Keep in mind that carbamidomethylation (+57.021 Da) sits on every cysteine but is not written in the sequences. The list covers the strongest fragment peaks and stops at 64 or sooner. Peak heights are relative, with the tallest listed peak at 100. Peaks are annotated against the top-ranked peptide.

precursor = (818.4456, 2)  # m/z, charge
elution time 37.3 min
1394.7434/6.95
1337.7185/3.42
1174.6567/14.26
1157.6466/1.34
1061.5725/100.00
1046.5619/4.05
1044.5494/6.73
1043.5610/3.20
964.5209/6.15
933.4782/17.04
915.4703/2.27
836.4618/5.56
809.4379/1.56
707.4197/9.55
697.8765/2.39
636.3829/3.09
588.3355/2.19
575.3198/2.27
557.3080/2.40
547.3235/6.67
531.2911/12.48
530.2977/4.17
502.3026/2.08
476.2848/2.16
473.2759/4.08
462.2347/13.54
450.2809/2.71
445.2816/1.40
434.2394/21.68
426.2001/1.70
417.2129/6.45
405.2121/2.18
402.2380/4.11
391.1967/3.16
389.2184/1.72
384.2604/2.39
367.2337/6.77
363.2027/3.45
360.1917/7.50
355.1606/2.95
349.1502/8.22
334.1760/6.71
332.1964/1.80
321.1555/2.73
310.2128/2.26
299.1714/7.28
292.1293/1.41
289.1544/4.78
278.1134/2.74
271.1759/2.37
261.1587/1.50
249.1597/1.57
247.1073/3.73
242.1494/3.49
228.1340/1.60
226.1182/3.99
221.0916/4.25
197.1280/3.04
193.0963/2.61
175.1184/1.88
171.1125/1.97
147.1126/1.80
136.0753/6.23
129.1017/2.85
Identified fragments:
147.1126,y1
450.2809,y3
636.3829,y5
707.4197,y6
836.4618,y7
964.5209,y8
1061.5725,y9
531.2911,y9^2+
1174.6567,y10
1337.7185,y11
1394.7434,y12
697.8765,y12^2+
242.1494,b3
299.1714,b4
462.2347,b5
575.3198,b6
129.1017,y1-H2O
1043.5610,y9-H2O
1044.5494,y9-NH3
557.3080,b6-H2O
271.1759,a4
434.2394,a5
547.3235,a6
809.4379,precursor-H2O^2+
171.1125,GI internal
193.0963,GY-CO internal
221.0916,GY internal
226.1182,PQ internal
228.1340,GIG internal
334.1760,IGY internal
355.1606,PQE internal
391.1967,GIGY internal
405.2121,ASVF internal
426.2001,PQEA internal
136.0753,imm Y
Likeliest peptide: AGIGYLPQEASVFRK [very high, 99%]
Mass error: -0.9 ppm | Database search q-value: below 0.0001 | Order not shown by the fragments: A1-I3, S11-V12, F13-R14

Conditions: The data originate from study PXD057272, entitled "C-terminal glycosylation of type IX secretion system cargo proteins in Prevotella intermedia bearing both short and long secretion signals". The biological material was derived from Prevotella intermedia ATCC 25611 = DSM 20706. The sample: strain: ATCC 25611; medium: brain-heart infusion and tryptic soy broth with hemin, vitamin K and cysteine; time: 24 h growth. The proteins had been digested by trypsin. For these measurements the instrument was Orbitrap Fusion Lumos.